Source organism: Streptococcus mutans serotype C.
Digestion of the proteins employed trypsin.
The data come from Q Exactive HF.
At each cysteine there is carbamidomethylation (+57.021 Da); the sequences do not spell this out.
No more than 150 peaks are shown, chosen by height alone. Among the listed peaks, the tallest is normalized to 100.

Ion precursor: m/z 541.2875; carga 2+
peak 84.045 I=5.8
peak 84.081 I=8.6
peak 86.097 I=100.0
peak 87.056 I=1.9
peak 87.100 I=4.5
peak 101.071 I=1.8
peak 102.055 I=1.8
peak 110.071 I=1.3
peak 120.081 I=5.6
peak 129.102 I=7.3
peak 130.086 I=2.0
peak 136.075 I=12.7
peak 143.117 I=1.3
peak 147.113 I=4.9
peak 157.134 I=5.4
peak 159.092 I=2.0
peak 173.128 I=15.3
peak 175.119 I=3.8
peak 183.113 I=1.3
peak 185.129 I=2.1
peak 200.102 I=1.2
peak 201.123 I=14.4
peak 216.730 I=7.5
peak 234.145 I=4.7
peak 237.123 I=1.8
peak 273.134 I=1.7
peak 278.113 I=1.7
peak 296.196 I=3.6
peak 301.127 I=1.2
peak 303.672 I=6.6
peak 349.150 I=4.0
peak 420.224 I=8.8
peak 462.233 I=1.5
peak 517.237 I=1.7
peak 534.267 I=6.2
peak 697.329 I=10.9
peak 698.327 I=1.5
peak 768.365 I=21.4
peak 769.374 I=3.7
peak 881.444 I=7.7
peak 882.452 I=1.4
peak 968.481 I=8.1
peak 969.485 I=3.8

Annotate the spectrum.
y1 (147.113), y2 (234.145), y3 (420.224), y4 (534.267), y5 (697.329), y6 (768.365), y7 (881.444), y8 (968.481), b2 (201.123), y1-H2O (129.102), y1-NH3 (130.086), y4-NH3 (517.237), b2-H2O (183.113), b3-H2O (296.196), a2 (173.128), int. IA-CO (157.134), int. IA (185.129), int. NW-CO (273.134), int. YN (278.113), int. NW (301.127), int. AYN (349.150), int. IAYN (462.233), K-NH3 immonium (84.081), L/I immonium (86.097), N immonium (87.056), Y immonium (136.075), W immonium (159.092), L/I immonium+i (87.100), y5+i (698.327), y6+i (769.374), y7+i (882.452), y8+i (969.485)

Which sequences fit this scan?
* ISIAYNWSK: confident, 99%

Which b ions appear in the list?
b2.

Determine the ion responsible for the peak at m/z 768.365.
The peak at m/z 768.365 belongs to y6, i.e. the last 6 residues (AYNWSK), charge 1+.

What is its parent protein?
Endopeptidase (IGS65_006990, A0AAX1K123), residues 412 to 420; it is shared, with other genes numbering 1.